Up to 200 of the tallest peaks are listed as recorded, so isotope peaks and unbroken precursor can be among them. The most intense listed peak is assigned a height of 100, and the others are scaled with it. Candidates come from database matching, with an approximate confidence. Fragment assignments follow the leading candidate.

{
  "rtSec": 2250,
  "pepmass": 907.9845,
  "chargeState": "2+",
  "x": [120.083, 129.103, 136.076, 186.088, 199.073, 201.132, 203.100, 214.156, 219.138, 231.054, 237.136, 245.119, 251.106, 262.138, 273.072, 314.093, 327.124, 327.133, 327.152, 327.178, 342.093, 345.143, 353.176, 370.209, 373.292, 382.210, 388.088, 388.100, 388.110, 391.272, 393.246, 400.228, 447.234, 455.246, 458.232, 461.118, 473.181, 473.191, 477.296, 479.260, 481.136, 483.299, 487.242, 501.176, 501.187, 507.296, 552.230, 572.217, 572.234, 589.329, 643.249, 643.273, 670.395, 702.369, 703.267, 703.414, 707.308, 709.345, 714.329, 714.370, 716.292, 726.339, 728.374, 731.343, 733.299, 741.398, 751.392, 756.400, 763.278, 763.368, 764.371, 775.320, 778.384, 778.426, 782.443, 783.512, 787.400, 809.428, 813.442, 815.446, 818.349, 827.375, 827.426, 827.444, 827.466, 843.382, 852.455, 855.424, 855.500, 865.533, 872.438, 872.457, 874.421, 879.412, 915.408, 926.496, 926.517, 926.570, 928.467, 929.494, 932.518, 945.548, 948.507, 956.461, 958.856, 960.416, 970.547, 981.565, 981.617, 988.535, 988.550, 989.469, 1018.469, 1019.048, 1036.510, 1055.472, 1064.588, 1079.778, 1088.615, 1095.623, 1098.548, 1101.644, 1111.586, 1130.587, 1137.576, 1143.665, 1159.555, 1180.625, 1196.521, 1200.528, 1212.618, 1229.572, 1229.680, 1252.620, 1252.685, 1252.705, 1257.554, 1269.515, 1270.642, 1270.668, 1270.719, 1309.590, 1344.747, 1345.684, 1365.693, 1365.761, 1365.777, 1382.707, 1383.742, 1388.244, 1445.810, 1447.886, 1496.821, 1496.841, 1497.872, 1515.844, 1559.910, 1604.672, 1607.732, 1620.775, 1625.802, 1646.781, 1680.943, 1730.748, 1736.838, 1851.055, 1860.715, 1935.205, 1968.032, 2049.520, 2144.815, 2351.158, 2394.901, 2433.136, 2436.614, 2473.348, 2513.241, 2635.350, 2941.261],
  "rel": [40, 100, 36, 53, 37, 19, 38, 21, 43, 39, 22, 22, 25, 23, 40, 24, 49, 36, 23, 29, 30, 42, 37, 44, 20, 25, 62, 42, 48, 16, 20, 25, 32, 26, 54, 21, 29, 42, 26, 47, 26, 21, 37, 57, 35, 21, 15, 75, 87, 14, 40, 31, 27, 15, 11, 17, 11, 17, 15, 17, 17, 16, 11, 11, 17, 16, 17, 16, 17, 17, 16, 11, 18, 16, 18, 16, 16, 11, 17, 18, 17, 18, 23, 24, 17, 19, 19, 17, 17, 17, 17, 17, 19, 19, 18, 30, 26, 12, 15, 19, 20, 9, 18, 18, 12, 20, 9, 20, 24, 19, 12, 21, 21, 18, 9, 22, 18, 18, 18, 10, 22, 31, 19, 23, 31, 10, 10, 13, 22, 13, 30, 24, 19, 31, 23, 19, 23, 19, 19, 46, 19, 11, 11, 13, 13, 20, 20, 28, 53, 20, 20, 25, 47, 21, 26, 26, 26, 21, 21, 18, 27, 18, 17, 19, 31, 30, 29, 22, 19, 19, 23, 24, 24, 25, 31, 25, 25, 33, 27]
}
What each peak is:
y9	988.535
y10 +I	1101.644
y11 +Q	1229.680
b3 +DTQ	345.143
b4 +L	458.232
b6 +QQ	714.329
b7 +I	827.426
b8 +V	926.496
b11 +DKT	1270.668
b12 +I	1383.742
b13 +I	1496.841
y8-NH3	872.438
y9-H2O	970.547
b2-H2O	199.073
b3-H2O	327.133
b7-H2O	809.428
b11-H2O	1252.685
b12-H2O	1365.761
Likeliest peptide: DTQLQQIVDKTIINAD
Assignment confidence: probable
Close rivals: none
PTMs: none
Formula: C77H131N21O29
Calculated monoisotopic mass: 1813.9422 Da
Precursor error: +6.8 ppm
Share of listed intensity explained: 12%
Cleavages seen: 9 of 15
Protein match: Calcineurin subunit B type 1 (PPP3R1, P63098)
Location: 126-141
Organism: Homo sapiens
Observed mass: 1813.954 Da
Order not fixed by the main ion series: D1-Q3, D9-T11, N14-D16

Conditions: Sample: Homo sapiens. Sample conditions: run type: fraction series; strain: IHW09063; material: HLA-homozygous B lymphoblastoid cells; medium: RPMI with 15% fetal bovine serum and sodium pyruvate; extract: HLA-DQ-bound peptides (SPVL3 antibody affinity eluate); fraction: RP-HPLC fraction 25. There was no protease digestion in this experiment. Measurements were performed with TripleTOF 5600 as the instrument.